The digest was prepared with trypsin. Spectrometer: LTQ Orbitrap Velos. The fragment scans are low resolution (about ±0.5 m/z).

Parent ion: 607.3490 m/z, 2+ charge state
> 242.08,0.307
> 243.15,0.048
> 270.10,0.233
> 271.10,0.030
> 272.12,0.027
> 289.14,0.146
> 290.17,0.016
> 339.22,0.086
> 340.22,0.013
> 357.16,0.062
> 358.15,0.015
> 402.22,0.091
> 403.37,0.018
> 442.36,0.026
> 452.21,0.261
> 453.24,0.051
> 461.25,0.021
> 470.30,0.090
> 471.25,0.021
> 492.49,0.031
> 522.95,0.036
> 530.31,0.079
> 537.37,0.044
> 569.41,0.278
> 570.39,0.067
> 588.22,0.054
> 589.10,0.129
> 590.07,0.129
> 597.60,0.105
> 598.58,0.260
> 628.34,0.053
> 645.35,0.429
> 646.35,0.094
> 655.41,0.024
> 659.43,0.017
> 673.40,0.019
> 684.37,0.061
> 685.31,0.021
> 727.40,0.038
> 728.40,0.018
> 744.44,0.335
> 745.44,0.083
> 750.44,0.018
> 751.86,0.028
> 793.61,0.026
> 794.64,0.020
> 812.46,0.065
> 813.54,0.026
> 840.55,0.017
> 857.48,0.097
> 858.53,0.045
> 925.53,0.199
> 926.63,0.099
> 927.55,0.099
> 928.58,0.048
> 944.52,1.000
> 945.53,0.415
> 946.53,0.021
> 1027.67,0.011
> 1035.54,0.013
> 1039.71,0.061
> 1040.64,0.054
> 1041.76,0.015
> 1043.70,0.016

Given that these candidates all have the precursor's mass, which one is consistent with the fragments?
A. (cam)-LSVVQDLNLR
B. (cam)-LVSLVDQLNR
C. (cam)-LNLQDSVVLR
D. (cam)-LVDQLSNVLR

Choose B, (cam)-LVSLVDQLNR. Matched b and y ions stand at 7 for A, 16 for B, 4 for C and 6 for D.

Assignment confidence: fairly high, 85%
Marked peaks: 289.14: y2, 402.22: y3, 530.31: y4, 645.35: y5, 744.44: y6, 857.48: y7, 944.52: y8, 270.10: b2, 357.16: b3, 470.30: b4, 569.41: b5, 684.37: b6, 812.46: b7, 925.53: b8, 1039.71: b9, 628.34: y5-17, 727.40: y6-17, 339.22: b3-18, 452.21: b4-18, 242.08: a2, 442.36: a4, 598.58: precursor-18^2, 358.15: b3+i, 403.37: y3+i, 471.25: b4+i, 570.39: b5+i, 646.35: y5+i, 685.31: b6+i, 728.40: y6-17+i, 745.44: y6+i, 813.54: b7+i, 858.53: y7+i, 926.63: b8+i, 945.53: y8+i